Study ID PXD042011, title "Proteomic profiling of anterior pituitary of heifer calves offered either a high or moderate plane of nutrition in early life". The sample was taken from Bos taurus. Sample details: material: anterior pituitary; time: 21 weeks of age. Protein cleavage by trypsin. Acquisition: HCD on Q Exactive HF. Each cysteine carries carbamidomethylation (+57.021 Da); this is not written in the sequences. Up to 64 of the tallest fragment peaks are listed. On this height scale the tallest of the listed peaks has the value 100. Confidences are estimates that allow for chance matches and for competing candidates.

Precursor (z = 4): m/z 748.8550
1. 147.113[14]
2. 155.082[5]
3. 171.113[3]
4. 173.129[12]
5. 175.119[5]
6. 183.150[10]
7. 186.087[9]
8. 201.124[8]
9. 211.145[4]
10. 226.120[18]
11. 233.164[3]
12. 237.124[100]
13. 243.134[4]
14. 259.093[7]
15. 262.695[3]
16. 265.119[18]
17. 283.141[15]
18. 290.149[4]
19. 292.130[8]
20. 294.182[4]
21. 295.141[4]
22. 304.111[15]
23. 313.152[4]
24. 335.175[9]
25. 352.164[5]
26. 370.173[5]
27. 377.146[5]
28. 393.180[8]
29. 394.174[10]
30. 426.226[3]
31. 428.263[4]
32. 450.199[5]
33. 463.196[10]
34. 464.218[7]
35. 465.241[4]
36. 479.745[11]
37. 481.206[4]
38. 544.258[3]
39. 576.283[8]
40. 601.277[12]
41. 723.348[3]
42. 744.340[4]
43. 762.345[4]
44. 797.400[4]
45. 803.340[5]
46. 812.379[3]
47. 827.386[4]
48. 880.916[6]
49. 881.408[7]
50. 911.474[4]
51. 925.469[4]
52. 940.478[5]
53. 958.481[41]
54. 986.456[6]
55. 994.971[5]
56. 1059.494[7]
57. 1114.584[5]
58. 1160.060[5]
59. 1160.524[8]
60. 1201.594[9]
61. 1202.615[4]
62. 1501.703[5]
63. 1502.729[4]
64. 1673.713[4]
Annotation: y1 at 147.113 | y3 at 335.175 | y4 at 464.218 | y5 at 601.277 | y8 at 958.481 | y8++ at 479.745 | y11 at 1201.594 | y15++ at 880.916 | y17++ at 994.971 | y18++ at 1059.494 | b2 at 265.119 | b3 at 393.180 | b4 at 450.199 | b7 at 762.345 | y8-H2O at 940.478 | b9-H2O at 986.456 | a2 at 237.124 | int(GP) at 155.082 | int(SL-CO) at 173.129 | int(PI-CO) at 183.150 | int(QG) at 186.087 | int(SL) at 201.124 | int(PI) at 211.145 | int(PQ) at 226.120 | int(LE) at 243.134 | int(EE) at 259.093 | int(QGP) at 283.141 | int(YQ) at 292.130 | int(PQS-H2O) at 295.141 | int(PQS) at 313.152 | int(GPQS) at 370.173
Peptide: TYQGPQSLEEVCVYHSGVPIFHEGMK (confidence 0.99)
Modifications: only the fixed ones | Calculated mass: 2991.3895 Da | Share of listed intensity explained: 69% | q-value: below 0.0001 | Species: Bos taurus | Residues the ladder does not order: T1-Y2, P5-S7, E10-V11, C12-H15, S16-V18, P19-F21, G24-M25